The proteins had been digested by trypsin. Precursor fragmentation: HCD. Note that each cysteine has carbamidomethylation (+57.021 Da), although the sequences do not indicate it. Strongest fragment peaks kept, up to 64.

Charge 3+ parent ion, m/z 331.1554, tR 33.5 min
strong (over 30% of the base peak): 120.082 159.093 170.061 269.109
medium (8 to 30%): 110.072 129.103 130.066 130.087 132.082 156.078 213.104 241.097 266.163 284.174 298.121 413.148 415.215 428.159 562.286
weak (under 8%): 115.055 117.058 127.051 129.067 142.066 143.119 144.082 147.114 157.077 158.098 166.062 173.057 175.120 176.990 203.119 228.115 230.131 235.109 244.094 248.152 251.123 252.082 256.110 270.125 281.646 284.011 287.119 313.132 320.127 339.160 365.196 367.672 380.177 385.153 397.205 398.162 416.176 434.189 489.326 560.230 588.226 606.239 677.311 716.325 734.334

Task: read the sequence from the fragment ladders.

From precursor m/z 331.1554 and charge 3+, the neutral mass comes to 990.444 Da.

The y-ion series, read from the C-terminus, with a start of 19.018 (water plus a proton):
y1 147.114: +128.096 = K
y2 284.174: +137.060 = H
y3 415.215: +131.041 = M
y4 562.286: +147.071 = F
y5 677.311: +115.025 = D
y6 734.334: +57.023 = G
Last y -> MH+ (whole peptide): 257.12 = perhaps A + W, or E + K, or E + Q (order unknown)

Combined: [257.12 Da]GDFMHK. These steps give only the mass of each gap.

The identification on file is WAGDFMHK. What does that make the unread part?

257.12 Da is WA, whose residues add up to 257.116.
The whole peptide comes to 990.438 Da, against 990.444 measured.

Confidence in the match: 0.99
Ions assigned: 110.072 -> immonium H | 120.082 -> immonium F | 129.103 -> y1-H2O | 130.087 -> y1-NH3 | 147.114 -> y1 | 159.093 -> immonium W | 230.131 -> a2 | 244.094 -> int(AGD) | 266.163 -> y2-H2O | 281.646 -> y4^2 | 284.174 -> y2 | 320.127 -> int(GDF) | 339.160 -> y5^2 | 367.672 -> y6^2 | 397.205 -> y3-H2O | 415.215 -> y3 | 416.176 -> int(FMH) | 562.286 -> y4 | 677.311 -> y5 | 716.325 -> y6-H2O | 734.334 -> y6